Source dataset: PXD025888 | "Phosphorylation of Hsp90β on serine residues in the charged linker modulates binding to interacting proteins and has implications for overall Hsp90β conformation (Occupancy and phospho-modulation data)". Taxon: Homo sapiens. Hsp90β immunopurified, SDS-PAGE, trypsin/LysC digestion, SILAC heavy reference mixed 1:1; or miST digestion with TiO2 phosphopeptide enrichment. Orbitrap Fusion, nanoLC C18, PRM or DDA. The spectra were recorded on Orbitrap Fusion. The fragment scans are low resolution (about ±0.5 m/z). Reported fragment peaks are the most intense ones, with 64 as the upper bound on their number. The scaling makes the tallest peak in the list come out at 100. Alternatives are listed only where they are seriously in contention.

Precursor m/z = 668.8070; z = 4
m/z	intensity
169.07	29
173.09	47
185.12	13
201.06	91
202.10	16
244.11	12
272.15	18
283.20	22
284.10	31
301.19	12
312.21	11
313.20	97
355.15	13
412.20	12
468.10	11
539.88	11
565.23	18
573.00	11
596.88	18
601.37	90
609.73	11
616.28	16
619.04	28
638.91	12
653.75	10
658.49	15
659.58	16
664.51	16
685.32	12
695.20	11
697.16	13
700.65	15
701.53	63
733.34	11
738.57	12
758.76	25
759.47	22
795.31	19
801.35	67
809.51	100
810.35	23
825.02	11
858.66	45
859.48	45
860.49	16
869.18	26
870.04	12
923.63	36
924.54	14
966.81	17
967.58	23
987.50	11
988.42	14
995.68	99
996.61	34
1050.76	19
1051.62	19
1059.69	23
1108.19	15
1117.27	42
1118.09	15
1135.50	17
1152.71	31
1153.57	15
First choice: AEAPADQGSEVTDNQR(+10)EEAVHDQR(+10) (confident, 99%)
Mass error: +0.6 ppm | Protein's organism: Homo sapiens | Neutral mass: 2671.199 Da
Annotated peaks: {"y13^2": 809.51, "y17^2": 995.68, "y2": 313.20, "b2": 201.06, "y21^3": 801.35, "y11^2": 701.53, "a2": 173.09, "y14^2": 858.66, "y19^2": 1117.27, "y15^2": 923.63, "y20^2": 1152.71, "y12^2": 758.76, "y18^2": 1059.69, "y4^2": 283.20, "b3": 272.15, "y4": 565.23, "y16^2": 966.81, "y15^3": 616.28, "y1": 185.12, "a5": 412.20, "a3": 244.11, "y22^3": 825.02}